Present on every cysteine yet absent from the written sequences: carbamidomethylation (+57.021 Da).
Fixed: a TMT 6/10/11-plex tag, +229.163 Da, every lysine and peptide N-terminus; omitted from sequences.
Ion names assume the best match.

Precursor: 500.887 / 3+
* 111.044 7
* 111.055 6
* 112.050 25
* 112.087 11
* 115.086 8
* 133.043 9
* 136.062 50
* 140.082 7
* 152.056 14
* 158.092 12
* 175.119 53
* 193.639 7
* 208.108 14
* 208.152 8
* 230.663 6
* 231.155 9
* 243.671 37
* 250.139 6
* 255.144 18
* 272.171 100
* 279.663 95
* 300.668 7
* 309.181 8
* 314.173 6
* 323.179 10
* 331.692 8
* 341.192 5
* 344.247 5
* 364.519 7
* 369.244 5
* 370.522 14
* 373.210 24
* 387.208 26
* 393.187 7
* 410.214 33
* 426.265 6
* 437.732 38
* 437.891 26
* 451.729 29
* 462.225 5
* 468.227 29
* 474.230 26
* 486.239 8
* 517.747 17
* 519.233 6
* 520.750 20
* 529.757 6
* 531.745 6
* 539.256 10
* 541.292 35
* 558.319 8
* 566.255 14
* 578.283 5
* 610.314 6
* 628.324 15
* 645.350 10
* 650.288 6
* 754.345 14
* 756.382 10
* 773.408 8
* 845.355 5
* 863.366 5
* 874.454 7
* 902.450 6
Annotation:
175.119 y1 +R
272.171 y2 +P
193.639 b1 2+ +R
558.319 b3 +GD
279.663 b3 2+
645.350 b4 +S
323.179 b4 2+
773.408 b5 +Q
387.208 b5 2+
902.450 b6 +E
451.729 b6 2+
531.745 b7 2+ +C
158.092 y1-NH3
255.144 y2-NH3
341.192 y3-H3PO4
845.355 y7-H3PO4
426.265 b2-NH3
541.292 b3-NH3
628.324 b4-NH3
314.173 b4-H2O 2+
756.382 b5-NH3
566.255 b8-H3PO4 2+
874.454 a6
468.227 p-H3PO4 3+
112.087 imm. R-NH3
133.043 imm. C(cam)
Possible sequences:
- RGDSQECS[Phospho]PR (very high)
PTMs: phosphorylation on S8
Chemical formula: C52[13C]4H95N19[15N]O24PS
Calculated monoisotopic mass: 1499.6391 Da
Share of listed intensity explained: 51%
From protein: Chromatin assembly factor 1 subunit A (CHAF1A, Q13111)
Protein positions: 196-205
Protein's organism: Homo sapiens
Measured neutral mass: 1499.639 Da
Residues the ladder does not order: G2-D3

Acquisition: The sample is from Homo sapiens. Cleavage enzyme: trypsin. Spectra were acquired on Q Exactive.